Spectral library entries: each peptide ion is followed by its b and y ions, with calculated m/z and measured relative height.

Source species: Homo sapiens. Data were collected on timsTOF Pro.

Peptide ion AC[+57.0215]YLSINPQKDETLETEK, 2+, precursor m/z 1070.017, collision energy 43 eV
276.155	0.333 "y2"
377.203	0.756 "y3"
395.138	0.385 "b3"
506.246	0.321 "y4"
508.222	1.000 "b4"
595.254	0.539 "b5"
708.339	0.308 "b6"
720.377	0.603 "y6"
822.381	0.141 "b7"
849.420	0.603 "y7"
1092.542	0.269 "y9"
1317.653	0.731 "y11"

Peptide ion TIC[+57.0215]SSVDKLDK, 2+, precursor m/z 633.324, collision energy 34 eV
262.140	0.533 "y2"
375.170	0.543 "b3"
375.224	0.370 "y3"
462.202	0.761 "b4"
503.319	0.957 "y4"
618.346	0.924 "y5"
717.414	0.522 "y6"
804.446	0.467 "y7"
891.478	0.576 "y8"
1051.509	1.000 "y9"
1164.593	0.272 "y10"

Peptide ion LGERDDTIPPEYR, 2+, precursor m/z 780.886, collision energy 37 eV
338.182	0.375 "y2"
571.283	0.643 "b5"
661.330	1.000 "y5"
686.310	0.428 "b6"
774.414	0.196 "y6"
875.462	0.643 "y7"
900.442	0.857 "b8"
990.489	0.250 "y8"
997.495	0.393 "b9"
1105.516	0.179 "y9"
1223.590	0.661 "b11"

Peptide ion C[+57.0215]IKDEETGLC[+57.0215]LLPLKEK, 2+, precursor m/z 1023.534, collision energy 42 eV
402.217	0.261 "b3"
404.250	0.913 "y3"
517.244	0.761 "b4"
614.387	1.000 "y5"
646.286	0.239 "b5"
727.471	0.870 "y6"
775.329	0.217 "b6"
933.398	0.435 "b8"
1046.482	0.239 "b9"
1113.670	0.739 "y9"
1170.692	0.217 "y10"
1206.513	0.239 "b10"
1432.681	0.239 "b12"

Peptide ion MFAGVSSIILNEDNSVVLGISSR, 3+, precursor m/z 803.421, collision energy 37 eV
262.151	0.173 "y2"
279.116	0.125 "b2"
349.183	0.160 "y3"
350.153	0.064 "b3"
407.175	0.130 "b4"
462.267	0.223 "y4"
506.243	0.146 "b5"
519.289	1.000 "y5"
593.275	0.027 "b6"
632.373	0.800 "y6"
638.331	0.168 "y12++"
680.307	0.122 "b7"
731.441	0.553 "y7"
793.391	0.186 "b8"
808.436	0.056 "y15++"
830.509	0.229 "y8"
864.978	0.189 "y16++"
906.475	0.215 "b9"
908.494	0.117 "y17++"
917.541	0.359 "y9"
1019.559	0.088 "b10"
1031.584	0.069 "y10"
1065.574	0.144 "y21++"
1133.602	0.029 "b11"
1146.611	0.117 "y11"
1275.654	0.090 "y12"
1377.672	0.104 "b13"
1389.697	0.106 "y13"